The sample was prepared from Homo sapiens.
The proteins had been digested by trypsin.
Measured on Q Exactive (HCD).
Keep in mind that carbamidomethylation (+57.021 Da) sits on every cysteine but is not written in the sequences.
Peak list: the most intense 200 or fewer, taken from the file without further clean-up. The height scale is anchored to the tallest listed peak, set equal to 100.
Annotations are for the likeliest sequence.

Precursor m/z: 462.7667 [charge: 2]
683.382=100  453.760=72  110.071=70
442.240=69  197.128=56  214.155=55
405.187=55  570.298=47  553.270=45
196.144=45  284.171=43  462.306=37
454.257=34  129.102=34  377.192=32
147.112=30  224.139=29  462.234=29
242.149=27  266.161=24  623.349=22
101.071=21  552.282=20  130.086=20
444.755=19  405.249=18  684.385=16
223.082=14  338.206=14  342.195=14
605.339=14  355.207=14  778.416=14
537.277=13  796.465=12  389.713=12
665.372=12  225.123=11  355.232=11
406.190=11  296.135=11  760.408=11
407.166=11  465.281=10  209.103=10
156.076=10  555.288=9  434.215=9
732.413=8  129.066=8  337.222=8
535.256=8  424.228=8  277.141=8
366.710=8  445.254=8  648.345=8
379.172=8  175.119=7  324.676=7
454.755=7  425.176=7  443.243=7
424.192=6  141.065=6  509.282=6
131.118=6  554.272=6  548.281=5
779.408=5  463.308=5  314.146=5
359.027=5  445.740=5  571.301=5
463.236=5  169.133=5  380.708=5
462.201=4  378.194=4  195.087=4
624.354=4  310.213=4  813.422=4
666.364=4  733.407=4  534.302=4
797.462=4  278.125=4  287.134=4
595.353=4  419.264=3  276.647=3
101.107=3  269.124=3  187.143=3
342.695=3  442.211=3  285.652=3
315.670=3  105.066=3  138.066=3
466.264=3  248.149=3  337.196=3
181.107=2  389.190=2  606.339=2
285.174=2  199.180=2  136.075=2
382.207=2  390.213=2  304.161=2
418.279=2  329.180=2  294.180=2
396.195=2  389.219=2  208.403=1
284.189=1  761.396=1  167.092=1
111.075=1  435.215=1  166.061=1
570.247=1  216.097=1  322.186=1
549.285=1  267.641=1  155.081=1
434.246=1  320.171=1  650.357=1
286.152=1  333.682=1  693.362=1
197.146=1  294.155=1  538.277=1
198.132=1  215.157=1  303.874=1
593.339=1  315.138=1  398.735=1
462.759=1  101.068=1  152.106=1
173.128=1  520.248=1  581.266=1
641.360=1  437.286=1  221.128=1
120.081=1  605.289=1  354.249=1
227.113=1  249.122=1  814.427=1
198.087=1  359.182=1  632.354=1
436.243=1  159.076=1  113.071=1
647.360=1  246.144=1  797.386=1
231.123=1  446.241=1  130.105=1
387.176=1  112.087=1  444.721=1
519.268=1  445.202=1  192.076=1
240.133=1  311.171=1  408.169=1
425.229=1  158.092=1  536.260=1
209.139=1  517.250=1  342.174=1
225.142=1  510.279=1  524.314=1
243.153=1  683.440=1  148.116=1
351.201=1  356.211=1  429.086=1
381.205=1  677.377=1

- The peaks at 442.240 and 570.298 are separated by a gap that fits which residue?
  gap=128.058; residue=glutamine (Q); residue mass=128.059

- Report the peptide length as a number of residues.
  Its length is 8 residues.

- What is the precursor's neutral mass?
  First m/z − 1.00728, then × 2: 923.519 Da.

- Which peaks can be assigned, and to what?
  147.112: y1 +K, 284.171: y2 +H, 355.207: y3 +A, 442.240: y4 +S, 570.298: y5 +Q, 285.652: y5^2, 683.382: y6 +L, 342.195: y6^2, 796.465: y7 +L, 398.735: y7^2, 242.149: b2 +QL, 355.232: b3 +L, 641.360: b6 +QSA, 778.416: b7 +H, 389.713: b7^2, 129.102: y1-H2O, 130.086: y1-NH3, 266.161: y2-H2O, 337.196: y3-H2O, 424.228: y4-H2O, 552.282: y5-H2O, 553.270: y5-NH3, 276.647: y5-H2O^2, 277.141: y5-NH3^2, 665.372: y6-H2O, 333.682: y6-NH3^2, 224.139: b2-H2O, 225.123: b2-NH3, 337.222: b3-H2O, 338.206: b3-NH3, 465.281: b4-H2O, 466.264: b4-NH3, 623.349: b6-H2O, 760.408: b7-H2O, 761.396: b7-NH3, 380.708: b7-H2O^2, 101.071: a1, 214.155: a2, 453.760: precursor-H2O^2, 141.065: int. SA-H2O, 159.076: int. SA, 181.107: int. AH-CO, 198.087: int. QS-H2O, 209.103: int. AH, 216.097: int. QS, 269.124: int. QSA-H2O, 278.125: int. SAH-H2O, 287.134: int. QSA, 296.135: int. SAH, 311.171: int. LQS-H2O, 329.180: int. LQS, 424.192: int. QSAH, 101.107: imm(K), 110.071: imm(H), 111.075: imm(H) M+1, 130.105: y1-H2O M+1, 148.116: y1 M+1, 215.157: a2 M+1, 225.142: b2-H2O M+1, 243.153: b2 M+1, 285.174: y2 M+1, 286.152: y5^2 M+1, 342.695: y6^2 M+1, 356.211: y3 M+1, 390.213: b7^2 M+1, 425.229: y4-H2O M+1, 443.243: y4 M+1, 554.272: y5-NH3 M+1, 571.301: y5 M+1, 624.354: b6-H2O M+1, 684.385: y6 M+1, 797.462: y7 M+1

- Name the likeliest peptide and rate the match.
  QLLQSAHK
Estimated probability: 0.99

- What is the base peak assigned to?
  The annotation at m/z 683.382 is y6, which stands for the last 6 residues (LQSAHK), charge 1+.